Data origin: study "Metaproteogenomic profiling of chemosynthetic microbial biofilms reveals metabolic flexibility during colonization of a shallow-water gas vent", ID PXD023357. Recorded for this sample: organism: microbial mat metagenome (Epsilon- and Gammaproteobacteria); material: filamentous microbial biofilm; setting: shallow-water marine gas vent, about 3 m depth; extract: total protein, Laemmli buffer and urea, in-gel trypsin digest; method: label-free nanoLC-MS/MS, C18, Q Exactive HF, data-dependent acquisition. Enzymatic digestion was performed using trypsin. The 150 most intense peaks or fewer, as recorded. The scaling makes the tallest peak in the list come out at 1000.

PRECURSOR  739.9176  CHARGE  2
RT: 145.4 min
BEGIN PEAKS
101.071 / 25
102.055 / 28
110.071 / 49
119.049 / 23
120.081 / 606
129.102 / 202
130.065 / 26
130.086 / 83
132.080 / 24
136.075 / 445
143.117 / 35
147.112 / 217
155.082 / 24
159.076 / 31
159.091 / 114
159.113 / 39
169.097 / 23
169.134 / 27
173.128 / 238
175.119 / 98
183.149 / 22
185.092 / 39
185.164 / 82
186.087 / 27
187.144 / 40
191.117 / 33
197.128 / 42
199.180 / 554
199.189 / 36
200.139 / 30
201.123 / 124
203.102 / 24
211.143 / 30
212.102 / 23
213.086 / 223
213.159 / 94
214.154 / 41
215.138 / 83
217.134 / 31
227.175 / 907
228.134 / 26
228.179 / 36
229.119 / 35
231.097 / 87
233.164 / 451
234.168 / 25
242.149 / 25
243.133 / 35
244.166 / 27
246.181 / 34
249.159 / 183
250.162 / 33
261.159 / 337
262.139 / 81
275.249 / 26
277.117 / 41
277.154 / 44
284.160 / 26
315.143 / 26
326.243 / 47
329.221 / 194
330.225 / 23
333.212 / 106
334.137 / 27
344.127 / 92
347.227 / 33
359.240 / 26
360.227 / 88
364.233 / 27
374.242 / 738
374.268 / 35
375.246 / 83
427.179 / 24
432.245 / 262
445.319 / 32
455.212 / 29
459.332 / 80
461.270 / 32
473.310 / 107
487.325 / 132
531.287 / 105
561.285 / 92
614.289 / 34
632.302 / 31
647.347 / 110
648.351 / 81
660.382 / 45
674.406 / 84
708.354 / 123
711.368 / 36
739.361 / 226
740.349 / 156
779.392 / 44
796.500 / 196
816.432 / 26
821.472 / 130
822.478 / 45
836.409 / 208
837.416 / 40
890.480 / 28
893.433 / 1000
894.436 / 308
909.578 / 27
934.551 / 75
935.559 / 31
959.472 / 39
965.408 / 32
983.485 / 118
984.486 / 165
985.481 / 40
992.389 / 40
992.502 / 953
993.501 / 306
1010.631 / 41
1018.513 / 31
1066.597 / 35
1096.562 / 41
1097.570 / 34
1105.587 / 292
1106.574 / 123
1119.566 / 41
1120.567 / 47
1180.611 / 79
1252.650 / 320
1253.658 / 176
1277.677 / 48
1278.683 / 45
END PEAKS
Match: ILFIVGGAFEGLDK - 0.99
Modified residues: none; Molecular formula: C71H111N15O19; Calculated mass: 1477.8181 Da; Matched intensity: 62%; Cleavages seen: 11 of 13; Observed mass: 1477.821 Da
Peaks accounted for: 102.055 E immonium; 120.081 F immonium; 129.102 y1-H2O; 130.086 y1-NH3; 147.112 y1; 185.164 internal IV-CO; 186.087 internal GGA; 199.180 a2; 201.123 internal LD-CO; 213.159 internal IV; 227.175 b2; 228.179 b2 isotope; 229.119 internal LD; 233.164 internal LF-CO; 234.168 internal LF-CO isotope; 261.159 internal LF; 262.139 y2; 277.117 internal FE; 334.137 internal FEG; 360.227 internal FIV; 374.242 b3; 375.246 b3 isotope; 432.245 y4; 459.332 a4; 473.310 internal LFIV; 487.325 b4; 561.285 y5; 708.354 y6; 779.392 y7; 836.409 y8; 837.416 y8 isotope; 893.433 y9; 894.436 y9 isotope; 992.502 y10; 993.501 y10 isotope; 1105.587 y11; 1252.650 y12; 1253.658 y12 isotope